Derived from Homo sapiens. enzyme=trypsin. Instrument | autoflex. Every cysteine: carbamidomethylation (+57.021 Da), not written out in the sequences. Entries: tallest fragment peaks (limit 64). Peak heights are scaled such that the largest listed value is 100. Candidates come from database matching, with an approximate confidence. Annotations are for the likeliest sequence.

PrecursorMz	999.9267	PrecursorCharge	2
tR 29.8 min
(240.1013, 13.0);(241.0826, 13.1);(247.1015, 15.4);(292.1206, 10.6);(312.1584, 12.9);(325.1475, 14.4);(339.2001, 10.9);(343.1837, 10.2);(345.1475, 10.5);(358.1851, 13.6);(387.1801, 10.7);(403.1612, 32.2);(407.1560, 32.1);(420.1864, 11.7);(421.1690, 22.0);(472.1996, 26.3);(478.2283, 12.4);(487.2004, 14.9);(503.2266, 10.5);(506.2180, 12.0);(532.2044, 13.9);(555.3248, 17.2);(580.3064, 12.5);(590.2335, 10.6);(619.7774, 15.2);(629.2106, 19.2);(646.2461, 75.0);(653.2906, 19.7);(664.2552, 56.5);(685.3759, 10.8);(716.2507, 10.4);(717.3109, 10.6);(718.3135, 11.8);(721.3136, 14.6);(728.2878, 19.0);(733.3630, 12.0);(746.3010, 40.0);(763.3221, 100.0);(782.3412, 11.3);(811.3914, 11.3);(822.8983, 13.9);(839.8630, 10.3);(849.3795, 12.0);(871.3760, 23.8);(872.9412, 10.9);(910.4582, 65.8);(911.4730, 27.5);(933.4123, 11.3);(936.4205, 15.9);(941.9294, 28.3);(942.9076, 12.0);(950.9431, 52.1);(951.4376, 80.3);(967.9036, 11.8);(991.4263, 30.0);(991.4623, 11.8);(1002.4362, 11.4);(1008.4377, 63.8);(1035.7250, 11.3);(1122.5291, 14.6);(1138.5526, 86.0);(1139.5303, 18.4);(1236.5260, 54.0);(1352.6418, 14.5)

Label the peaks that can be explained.
b2-NH3 at 241.0826; b3-H2O at 403.1612; int YQD at 407.1560; int QYQ at 420.1864; b3 at 421.1690; b4-NH3 at 532.2044; y5-H3PO4 at 555.3248; b5-H2O at 646.2461; b5 at 664.2552; b6-NH3 at 746.3010; b6 at 763.3221; y6 at 782.3412; y14++ at 871.3760; y8-H3PO4 at 910.4582; precursor-H3PO4++ at 950.9431; precursor-H3PO4++ M+1 at 951.4376; y8 at 1008.4377; y10-H3PO4 at 1138.5526; y10 at 1236.5260; y12-H3PO4 at 1352.6418

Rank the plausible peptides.
EQYQDVPMPEEKS(ph)NPK
Certainty: firm, 99%

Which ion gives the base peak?
m/z 763.3221 represents b6, namely the first 6 residues (EQYQDV), charge 1+.